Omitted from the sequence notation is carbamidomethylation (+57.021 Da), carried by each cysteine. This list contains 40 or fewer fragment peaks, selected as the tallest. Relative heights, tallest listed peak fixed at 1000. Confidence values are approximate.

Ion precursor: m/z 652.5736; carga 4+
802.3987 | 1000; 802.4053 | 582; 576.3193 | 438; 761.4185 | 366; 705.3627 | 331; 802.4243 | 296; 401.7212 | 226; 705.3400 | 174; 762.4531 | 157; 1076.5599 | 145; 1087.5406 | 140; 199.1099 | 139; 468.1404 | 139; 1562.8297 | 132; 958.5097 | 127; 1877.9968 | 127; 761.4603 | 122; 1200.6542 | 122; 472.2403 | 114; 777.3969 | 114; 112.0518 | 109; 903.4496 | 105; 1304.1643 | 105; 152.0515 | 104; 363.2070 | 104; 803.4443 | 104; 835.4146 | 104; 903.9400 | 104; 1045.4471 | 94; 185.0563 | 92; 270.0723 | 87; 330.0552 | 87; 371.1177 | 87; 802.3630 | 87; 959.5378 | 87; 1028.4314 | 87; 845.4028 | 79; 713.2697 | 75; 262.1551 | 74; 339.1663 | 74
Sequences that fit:
#1 NN[Deamidated]GSEVQSLDPHKIEGVPESNISR [80%]
#2 N[Deamidated]NGSEVQSLDPHKIEGVPESNISR [5%]
The peaks do not settle the modification site.
Species: Escherichia coli
Neutral mass: 2606.265 Da
Matched peaks, taking the likeliest candidate: 262.1551 y2 | 576.3193 y5 | 705.3627 y6 | 802.4053 y7 | 958.5097 y9 | 1087.5406 y10 | 1200.6542 y11 | 1562.8297 y14 | 1877.9968 y17 | 1045.4471 b10 | 903.4496 b17^2 | 270.0723 b3-NH3 | 1028.4314 b10-NH3 | 845.4028 b16-NH3^2

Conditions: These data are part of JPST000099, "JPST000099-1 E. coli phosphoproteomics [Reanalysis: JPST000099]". The sample was obtained from Escherichia coli. Sample details: extract: phosphopeptide enrichment. Peptides were produced with trypsin as the protease. Instrument = TripleTOF 5600.